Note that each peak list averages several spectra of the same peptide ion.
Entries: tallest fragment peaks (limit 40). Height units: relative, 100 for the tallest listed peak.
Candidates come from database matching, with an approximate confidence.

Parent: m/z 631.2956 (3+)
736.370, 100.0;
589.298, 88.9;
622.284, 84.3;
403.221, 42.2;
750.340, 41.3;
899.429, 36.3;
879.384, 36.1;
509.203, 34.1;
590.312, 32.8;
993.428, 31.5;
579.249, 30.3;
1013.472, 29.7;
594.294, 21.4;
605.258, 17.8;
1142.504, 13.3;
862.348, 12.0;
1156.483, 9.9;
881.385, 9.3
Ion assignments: y3 403.221, b5 509.203, y4 589.298, a6 594.294, b6-NH3 605.258, b6 622.284, y5 736.370, b7 750.340, b8-NH3 862.348, b8 879.384, y6 899.429, b9 993.428, y7 1013.472, y8 1142.504, b10 1156.483
Top candidate: AHENGLQENYFWLDR 0.99
Formula: C85H118N24O26
Matched intensity: 89%
Bond coverage: 8 of 14

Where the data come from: Sample: Zea mays. Fragmented by CID.